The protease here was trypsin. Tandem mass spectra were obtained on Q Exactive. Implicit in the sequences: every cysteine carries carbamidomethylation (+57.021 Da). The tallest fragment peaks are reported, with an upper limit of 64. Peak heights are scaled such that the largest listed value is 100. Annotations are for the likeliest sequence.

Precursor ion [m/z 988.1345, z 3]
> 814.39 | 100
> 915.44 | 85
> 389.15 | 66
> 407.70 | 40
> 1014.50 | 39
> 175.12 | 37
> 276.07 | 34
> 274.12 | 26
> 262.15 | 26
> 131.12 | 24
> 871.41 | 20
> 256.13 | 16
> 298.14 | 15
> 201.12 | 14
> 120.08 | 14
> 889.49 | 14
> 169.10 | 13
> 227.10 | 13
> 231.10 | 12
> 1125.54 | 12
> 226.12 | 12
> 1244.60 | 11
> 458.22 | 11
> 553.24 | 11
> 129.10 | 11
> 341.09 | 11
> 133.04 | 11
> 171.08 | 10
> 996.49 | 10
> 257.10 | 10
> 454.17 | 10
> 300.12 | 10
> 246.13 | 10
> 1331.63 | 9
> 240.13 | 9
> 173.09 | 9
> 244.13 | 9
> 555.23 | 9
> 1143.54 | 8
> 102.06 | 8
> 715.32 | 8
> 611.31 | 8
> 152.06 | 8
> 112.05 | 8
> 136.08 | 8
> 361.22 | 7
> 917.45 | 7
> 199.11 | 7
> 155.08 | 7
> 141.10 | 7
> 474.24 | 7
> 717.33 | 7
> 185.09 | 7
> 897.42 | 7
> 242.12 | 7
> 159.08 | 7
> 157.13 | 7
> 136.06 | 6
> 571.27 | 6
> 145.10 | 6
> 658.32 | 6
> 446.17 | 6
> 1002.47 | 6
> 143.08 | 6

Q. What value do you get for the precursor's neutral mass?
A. 2961.382 Da [(m/z − 1.00728) × 3].

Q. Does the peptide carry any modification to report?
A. The answer is yes: phosphorylation on Y23.

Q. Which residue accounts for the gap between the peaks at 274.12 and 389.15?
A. The two peaks differ by 115.03; this matches aspartate (D), residue mass 115.03.

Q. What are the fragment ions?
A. 175.12: y_1; 262.15: y_2; 361.22: y_3; 717.33: y_5; 814.39: y_6; 407.70: y_6++; 915.44: y_7; 458.22: y_7++; 1014.50: y_8; 1143.54: y_9; 1244.60: y_10; 1331.63: y_11; 1002.47: y_18++; 274.12: b_2; 389.15: b_3; 897.42: y_7-H2O; 996.49: y_8-H2O; 1125.54: y_9-H2O; 246.13: a_2; 143.08: internal AA; 145.10: internal TA-CO; 155.08: internal TA-H2O; 159.08: internal GT; 173.09: internal TA; 199.11: internal TP; 201.12: internal VT; 231.10: internal TE; 276.07: internal CD; 341.09: internal PY(ph); 446.17: internal CDLG; 454.17: internal PY(ph)L; 553.24: internal PY(ph)LV; 555.23: internal TPY(ph)L; 102.06: imm(E); 133.04: imm(C(cam)); 136.08: imm(Y)

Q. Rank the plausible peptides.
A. ICDLGTAIDRSDAATASTEVTPY(ph)LVSR
Assignment confidence: confident

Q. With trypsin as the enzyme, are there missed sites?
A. 1 missed, following R10.

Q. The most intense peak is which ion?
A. m/z: 814.39 | Ion: y_6 | Description: the last 6 residues (PYLVSR), charge 1+

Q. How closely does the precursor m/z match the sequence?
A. theoretical_mz=988.1336; error=+0.9 ppm.